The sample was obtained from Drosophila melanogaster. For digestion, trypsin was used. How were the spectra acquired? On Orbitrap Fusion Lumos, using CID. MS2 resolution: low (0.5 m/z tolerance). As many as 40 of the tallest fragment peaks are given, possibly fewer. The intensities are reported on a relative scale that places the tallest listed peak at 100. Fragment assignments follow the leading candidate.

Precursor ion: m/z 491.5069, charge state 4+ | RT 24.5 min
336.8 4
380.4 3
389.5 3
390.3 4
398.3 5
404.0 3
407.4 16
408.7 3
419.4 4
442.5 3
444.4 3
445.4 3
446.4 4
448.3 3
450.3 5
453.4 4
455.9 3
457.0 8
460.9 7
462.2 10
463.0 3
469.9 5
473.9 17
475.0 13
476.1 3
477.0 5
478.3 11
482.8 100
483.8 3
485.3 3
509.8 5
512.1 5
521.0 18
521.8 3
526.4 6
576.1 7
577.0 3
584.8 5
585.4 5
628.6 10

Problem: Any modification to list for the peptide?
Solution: Yep: a TMTpro tag on K15.

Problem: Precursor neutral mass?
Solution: Result 1961.998 Da; calc: (m/z − 1.00728) × 4.

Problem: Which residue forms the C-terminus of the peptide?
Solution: It is lysine (K).

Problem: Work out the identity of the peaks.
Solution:
y(4)++: 407.4
y(5)++ +V: 457.0
y(6)++ +Q: 521.0
y(8)++ +SQ: 628.6
b(9)++: 462.2

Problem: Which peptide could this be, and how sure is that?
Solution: GNHPQSSSQQVPQHK[TMTpro]
Certainty: very high, 98%
Runners-up: -

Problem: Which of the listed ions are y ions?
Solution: y4, y5, y6 and y8.

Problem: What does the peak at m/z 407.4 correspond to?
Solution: Identity of m/z 407.4: y(4)++ - the last 4 residues (PQHK), charge 2+.